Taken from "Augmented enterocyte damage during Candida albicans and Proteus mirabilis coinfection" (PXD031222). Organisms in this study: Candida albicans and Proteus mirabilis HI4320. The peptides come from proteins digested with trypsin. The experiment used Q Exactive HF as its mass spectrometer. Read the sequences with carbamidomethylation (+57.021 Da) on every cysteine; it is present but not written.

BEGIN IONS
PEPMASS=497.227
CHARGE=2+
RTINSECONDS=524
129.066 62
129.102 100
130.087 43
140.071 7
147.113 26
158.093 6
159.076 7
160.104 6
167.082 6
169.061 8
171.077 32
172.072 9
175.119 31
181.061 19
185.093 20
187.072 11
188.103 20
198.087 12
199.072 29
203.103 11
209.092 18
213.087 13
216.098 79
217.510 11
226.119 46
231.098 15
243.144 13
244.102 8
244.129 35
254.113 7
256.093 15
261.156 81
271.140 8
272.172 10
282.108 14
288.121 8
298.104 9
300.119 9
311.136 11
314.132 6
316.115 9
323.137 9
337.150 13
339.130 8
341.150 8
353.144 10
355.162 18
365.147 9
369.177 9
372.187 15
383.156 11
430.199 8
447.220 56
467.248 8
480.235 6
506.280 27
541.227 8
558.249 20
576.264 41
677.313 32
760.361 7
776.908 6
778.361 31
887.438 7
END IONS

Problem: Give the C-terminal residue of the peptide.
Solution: K, lysine.

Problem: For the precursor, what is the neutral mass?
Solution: 992.439 Da, i.e. (m/z − 1.00728) × 2.

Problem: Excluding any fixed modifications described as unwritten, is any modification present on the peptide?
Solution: No, there is none to report.

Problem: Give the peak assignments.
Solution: y(1) +K = 147.11, y(2) +N = 261.16, y(4) +GE = 447.22, y(5) +E = 576.26, y(6) +T = 677.31, y(7) +T = 778.36, b(2) +TN = 216.10, y(1)-H2O = 129.10, y(1)-NH3 = 130.09, y(2)-H2O = 243.14, y(2)-NH3 = 244.13, y(3)-H2O = 372.19, y(4)-NH3 = 430.20, y(5)-H2O = 558.25, b(2)-H2O = 198.09, b(2)-NH3 = 199.07, b(3)-NH3 = 300.12, a(2) = 188.10, int EG-CO = 159.08, int EG-H2O = 169.06, int TT-H2O = 185.09, int EG = 187.07, int TT = 203.10, int TE-H2O = 213.09, int TE = 231.10, int TEG = 288.12, int EGE-H2O = 298.10, int EGE = 316.12

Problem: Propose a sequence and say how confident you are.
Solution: TNTTEGENK
Certainty: firm, 99%

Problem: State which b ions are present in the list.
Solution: b2.

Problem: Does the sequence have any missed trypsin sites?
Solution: None.